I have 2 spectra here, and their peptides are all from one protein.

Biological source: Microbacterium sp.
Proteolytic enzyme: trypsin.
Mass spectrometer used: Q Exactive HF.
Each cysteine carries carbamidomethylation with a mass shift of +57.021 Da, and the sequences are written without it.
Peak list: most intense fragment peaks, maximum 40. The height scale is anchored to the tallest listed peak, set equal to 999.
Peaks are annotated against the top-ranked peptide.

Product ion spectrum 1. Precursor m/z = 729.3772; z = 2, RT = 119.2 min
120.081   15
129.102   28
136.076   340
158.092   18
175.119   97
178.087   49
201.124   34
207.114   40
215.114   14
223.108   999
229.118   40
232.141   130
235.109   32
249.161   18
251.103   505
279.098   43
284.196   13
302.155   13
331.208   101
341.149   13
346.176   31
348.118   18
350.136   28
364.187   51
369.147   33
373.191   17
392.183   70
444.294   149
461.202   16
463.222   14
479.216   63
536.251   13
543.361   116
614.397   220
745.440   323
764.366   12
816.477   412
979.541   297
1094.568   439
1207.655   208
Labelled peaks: 136.08 [immonium Y], 158.09 [y1-NH3], 175.12 [y1], 201.12 [LD-CO internal], 207.11 [YA-CO internal], 215.11 [y2-NH3], 223.11 [a2], 229.12 [LD internal], 232.14 [y2], 235.11 [YA internal], 251.10 [b2], 279.10 [DY internal], 284.20 [AVI internal], 302.16 [MAV internal], 331.21 [y3], 346.18 [b3-H2O], 350.14 [DYA internal], 364.19 [b3], 373.19 [AMAV internal], 392.18 [YLD internal], 444.29 [y4], 461.20 [b4-H2O], 463.22 [LDYA internal], 479.22 [b4], 543.36 [y5], 614.40 [y6], 745.44 [y7], 816.48 [y8], 979.54 [y9], 1094.57 [y10], 1207.66 [y11]
Possible sequences:
* SYLDYAMAVIVGR	firm, 99%

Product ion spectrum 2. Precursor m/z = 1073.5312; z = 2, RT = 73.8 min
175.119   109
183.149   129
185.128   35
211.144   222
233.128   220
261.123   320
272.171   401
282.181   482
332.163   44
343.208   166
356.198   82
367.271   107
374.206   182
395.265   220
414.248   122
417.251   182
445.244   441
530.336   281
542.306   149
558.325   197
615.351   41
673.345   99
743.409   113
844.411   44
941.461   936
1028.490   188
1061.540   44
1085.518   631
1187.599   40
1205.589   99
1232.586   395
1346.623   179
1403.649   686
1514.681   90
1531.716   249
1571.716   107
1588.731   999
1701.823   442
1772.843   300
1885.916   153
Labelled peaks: 175.12 [y1], 183.15 [PL-CO internal], 185.13 [LA internal], 211.14 [PL internal], 233.13 [a2], 261.12 [b2], 272.17 [y2], 282.18 [PLA internal], 343.21 [y3], 356.20 [b3-H2O], 374.21 [b3], 395.27 [PLAL internal], 414.25 [y4], 417.25 [a4], 445.24 [b4], 530.34 [a5], 542.31 [y6], 558.33 [b5], 615.35 [b6], 673.35 [y7], 743.41 [b7], 844.41 [y9], 941.46 [y10], 1028.49 [y11], 1061.54 [b10], 1085.52 [y12], 1187.60 [b12-H2O], 1205.59 [b12], 1232.59 [y13], 1346.62 [y14], 1403.65 [y15], 1514.68 [y16-NH3], 1531.72 [y16], 1571.72 [y17-NH3], 1588.73 [y17], 1701.82 [y18], 1772.84 [y19], 1885.92 [y20]
Possible sequences:
* YPLALGQGNFGSPGNMGAAAPR	firm, 99%

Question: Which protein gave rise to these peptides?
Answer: DNA gyrase subunit A (gyrA, A0ACD4B600, Microbacterium maritypicum).

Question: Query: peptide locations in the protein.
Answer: SYLDYAMAVIVGR (28-40), YPLALGQGNFGSPGNMGAAAPR (108-129).

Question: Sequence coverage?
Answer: They cover 4% of the protein, 35 of its 851 residues.